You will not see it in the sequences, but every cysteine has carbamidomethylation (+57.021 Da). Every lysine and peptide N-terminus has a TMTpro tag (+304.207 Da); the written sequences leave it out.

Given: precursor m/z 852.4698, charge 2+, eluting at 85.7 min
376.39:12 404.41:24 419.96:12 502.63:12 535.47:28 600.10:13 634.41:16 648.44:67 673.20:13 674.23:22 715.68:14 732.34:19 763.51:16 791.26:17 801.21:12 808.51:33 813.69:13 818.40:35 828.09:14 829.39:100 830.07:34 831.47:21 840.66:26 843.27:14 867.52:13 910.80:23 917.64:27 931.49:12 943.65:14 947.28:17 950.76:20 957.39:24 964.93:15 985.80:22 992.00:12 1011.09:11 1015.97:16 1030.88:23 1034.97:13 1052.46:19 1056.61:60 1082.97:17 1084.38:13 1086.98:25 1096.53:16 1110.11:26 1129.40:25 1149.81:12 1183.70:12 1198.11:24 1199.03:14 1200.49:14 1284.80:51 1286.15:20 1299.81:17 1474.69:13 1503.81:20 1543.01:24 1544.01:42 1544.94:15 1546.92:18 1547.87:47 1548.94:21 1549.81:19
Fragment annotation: 674.23 = y6; 957.39 = y9 +AVL; 1056.61 = y10 +V; 1284.80 = y12 +LD; 648.44 = b3 +DLD; 818.40 = b5 +VA; 917.64 = b6 +V
Candidate: DLDVAVLVGS[Formyl]MPR
ID confidence: medium
Measured neutral mass: 1702.925 Da

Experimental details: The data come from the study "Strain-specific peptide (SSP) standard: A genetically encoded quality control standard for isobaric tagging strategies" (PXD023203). The sample is from Mus musculus. Conditions of this sample: material: liver; mixed channels: liver from 8 mouse strains (129S1/SvImJ, A/J, C57BL/6J, CAST/EiJ, NOD/ShiLtJ, NZO/HlLtJ, PWK/PhJ, WSB/EiJ). The peptides result from digestion with trypsin. How were the spectra acquired? On Orbitrap Eclipse, using CID. Fragments were measured at unit resolution, so match them within 0.5 m/z.